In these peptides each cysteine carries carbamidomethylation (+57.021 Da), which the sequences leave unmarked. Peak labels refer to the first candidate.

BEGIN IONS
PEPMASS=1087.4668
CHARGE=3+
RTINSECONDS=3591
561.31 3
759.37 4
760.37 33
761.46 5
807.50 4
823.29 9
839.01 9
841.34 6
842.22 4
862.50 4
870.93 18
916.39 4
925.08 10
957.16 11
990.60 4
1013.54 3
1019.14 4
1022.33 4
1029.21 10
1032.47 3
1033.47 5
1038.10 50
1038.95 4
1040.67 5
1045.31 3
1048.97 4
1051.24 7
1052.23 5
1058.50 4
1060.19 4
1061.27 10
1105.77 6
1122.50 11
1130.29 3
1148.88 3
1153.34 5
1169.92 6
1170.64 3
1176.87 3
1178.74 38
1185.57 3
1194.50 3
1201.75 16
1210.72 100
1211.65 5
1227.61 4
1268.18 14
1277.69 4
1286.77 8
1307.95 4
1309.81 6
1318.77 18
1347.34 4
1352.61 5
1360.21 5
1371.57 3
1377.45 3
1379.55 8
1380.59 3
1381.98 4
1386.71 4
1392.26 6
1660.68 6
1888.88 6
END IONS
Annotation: 760.37 y6; 1022.33 y8; 1185.57 y9; 1371.57 y10; 870.93 y13++; 957.16 y15++; 1105.77 y18++; 1210.72 y20++; 1268.18 y21++; 1318.77 y22++; 1392.26 y23++; 841.34 b7; 1122.50 b10; 1201.75 y20-H2O++; 823.29 b7-H2O; 1033.47 b9-H2O; 1061.27 y17-H2O++ or y17-NH3++; 761.46 y6 isotope; 842.22 b7 isotope
ID: FGSWM[Oxidation]TDPLAPEGDNRVWYM[Oxidation]DGYHNNR
Conf.: 90%
PTMs: oxidation on M5 and oxidation on M20; Elemental formula: C143H198N40O45S2; Theoretical neutral mass: 3259.3876 Da; Precursor mass error: -2.8 ppm; Matched intensity: 49%; Backbone bonds with an ion: 12 of 26; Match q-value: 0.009; Precursor neutral mass: 3259.379 Da; Residues the ladder does not order: F1-W4, P8-L9, P11-E12, G13-D14, N15-V17, M20-D21, G22-R27

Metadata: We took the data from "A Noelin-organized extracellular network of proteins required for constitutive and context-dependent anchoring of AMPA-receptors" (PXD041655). The study's record names Mus musculus and Rattus norvegicus. The sample: method: Orbitrap Elite, nanoLC-MS/MS, CID top-10, positive; genotype: wild type; treatment: affinity purification with anti-His-tag antibody. Digestion of the proteins employed trypsin. The fragments were produced by CID. Low-resolution MS/MS; allow 0.5 m/z on fragment masses.